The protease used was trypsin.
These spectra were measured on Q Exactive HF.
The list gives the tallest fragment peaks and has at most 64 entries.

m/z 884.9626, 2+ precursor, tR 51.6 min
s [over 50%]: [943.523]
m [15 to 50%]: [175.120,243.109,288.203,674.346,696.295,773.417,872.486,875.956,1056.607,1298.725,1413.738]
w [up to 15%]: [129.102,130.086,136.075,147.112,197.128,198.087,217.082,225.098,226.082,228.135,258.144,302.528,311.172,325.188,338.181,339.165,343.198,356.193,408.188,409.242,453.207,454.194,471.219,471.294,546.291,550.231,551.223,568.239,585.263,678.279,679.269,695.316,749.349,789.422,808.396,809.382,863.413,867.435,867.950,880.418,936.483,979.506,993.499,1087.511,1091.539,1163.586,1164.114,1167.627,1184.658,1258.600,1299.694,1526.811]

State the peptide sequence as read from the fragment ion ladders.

The precursor's neutral mass is 1767.911 Da, given m/z 884.9626 and charge 2+.

y series, reading in from the C-terminus, initial value water plus a proton (19.018):
y1 175.120: +156.102 = R
y2 288.203: +113.083 = L/I
y4 546.291: +258.088 = maybe E + E
y5 674.346: +128.055 = Q
y6 773.417: +99.071 = V
y7 872.486: +99.069 = V
y8 943.523: +71.037 = A
y9 1056.607: +113.084 = L/I
y10 1184.658: +128.051 = Q
y12 1413.738: +229.080 = possibly D + N
y13 1526.811: +113.073 = L/I
The whole peptide (MH+) lies 242.11 above the last y ion, matching possibly E + L/I, or N + Q

b series, N-terminal end first, starting from the mass of a proton (1.007):
b2 243.109: +242.102 = possibly N + Q
b3 356.193: +113.084 = L/I
b4 471.219: +115.026 = D
b5 585.263: +114.044 = N

Sequence with mass gaps: <242.102>LDNQLAVVQ<258.088>LR. L is written for L/I.

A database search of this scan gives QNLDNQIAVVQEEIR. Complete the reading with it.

242.102 Da is QN, whose residues add up to 242.102.
258.088 Da is EE, whose residues add up to 258.085.
The whole peptide comes to 1767.912 Da, against 1767.911 measured.

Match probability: 0.99
Peak labels: 943.52 is y8, 773.42 is y6, 1056.61 is y9, 872.49 is y7, 875.96 is precursor-H2O++, 674.35 is y5, 696.30 is b6-NH3, 243.11 is b2, 1413.74 is y12, 175.12 is y1, 288.20 is y2, 1184.66 is y10, 453.21 is b4-H2O, 454.19 is b4-NH3, 1526.81 is y13, 339.17 is b3-NH3, 568.24 is b5-NH3, 356.19 is b3, 809.38 is b7-NH3, 226.08 is b2-NH3, 585.26 is b5, 471.22 is b4, 880.42 is b8-NH3, 225.10 is b2-H2O, 695.32 is b6-H2O, 546.29 is y4, 228.14 is internal-NL, 1167.63 is y10-NH3, 338.18 is b3-H2O, 808.40 is b7-H2O